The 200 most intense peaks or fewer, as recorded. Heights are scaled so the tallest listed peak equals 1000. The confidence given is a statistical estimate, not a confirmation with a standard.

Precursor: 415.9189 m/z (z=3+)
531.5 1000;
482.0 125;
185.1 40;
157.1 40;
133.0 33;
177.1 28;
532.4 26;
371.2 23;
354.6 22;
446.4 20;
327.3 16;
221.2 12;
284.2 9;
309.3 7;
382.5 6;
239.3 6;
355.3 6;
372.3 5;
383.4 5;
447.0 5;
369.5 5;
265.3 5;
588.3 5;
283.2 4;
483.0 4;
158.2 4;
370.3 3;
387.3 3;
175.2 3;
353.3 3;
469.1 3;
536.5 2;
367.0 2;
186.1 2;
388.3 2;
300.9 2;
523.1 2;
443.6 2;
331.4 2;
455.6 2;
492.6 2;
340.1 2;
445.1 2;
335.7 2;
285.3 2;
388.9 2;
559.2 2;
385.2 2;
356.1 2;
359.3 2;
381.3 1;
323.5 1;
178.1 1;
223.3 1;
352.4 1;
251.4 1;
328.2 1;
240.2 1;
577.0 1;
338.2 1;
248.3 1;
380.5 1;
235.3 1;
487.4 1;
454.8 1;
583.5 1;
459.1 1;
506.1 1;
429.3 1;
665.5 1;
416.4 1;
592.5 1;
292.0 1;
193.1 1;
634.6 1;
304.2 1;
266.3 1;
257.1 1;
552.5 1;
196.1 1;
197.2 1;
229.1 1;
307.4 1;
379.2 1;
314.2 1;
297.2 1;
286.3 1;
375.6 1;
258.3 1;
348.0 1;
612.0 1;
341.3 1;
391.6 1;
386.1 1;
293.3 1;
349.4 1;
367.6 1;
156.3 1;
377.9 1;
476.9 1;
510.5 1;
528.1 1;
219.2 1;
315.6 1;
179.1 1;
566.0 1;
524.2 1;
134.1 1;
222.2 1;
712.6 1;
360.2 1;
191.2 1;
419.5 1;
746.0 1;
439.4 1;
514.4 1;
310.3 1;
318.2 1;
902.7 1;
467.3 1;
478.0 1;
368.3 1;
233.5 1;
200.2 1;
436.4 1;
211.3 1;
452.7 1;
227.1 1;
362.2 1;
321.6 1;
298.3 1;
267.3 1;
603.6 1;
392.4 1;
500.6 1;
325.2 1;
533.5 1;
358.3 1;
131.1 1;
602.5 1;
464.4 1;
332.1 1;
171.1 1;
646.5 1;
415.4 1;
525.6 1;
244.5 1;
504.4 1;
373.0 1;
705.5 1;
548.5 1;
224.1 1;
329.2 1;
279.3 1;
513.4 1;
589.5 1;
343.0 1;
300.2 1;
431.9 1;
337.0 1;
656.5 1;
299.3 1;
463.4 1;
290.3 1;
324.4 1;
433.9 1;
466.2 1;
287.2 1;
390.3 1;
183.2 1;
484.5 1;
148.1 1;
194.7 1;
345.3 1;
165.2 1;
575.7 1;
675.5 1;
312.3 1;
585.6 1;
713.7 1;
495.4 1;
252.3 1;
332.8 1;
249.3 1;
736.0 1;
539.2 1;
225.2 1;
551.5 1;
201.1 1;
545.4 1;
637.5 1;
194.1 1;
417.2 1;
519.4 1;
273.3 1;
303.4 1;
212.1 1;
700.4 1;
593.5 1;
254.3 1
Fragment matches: 185.1 [b2], 354.6 [y9(3+)], 371.2 [y3-17], 372.3 [y3-17 isotope], 482.0 [y8(2+)], 531.5 [y9(2+)]
Sequence: AIVAQYVLGRR - 0.90
Modifications: none
Calculated monoisotopic mass: 1244.7353 Da
Error: -0.4 ppm
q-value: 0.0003
Taxon: Haloferax volcanii
Precursor neutral mass: 1244.735 Da
Order not fixed by the main ion series: A1-I2, A4-R11

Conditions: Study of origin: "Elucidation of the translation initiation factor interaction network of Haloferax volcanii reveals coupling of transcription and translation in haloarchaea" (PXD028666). The sample analysed here came from Haloferax volcanii. Experimental condition: material: cytoplasmic extract, nickel affinity eluate; extract: His6-tag co-affinity isolation, tryptic digest. For digestion, trypsin was used. Recorded with CID fragmentation (instrument: LTQ Orbitrap Velos). The fragment scans are low resolution (about ±0.5 m/z).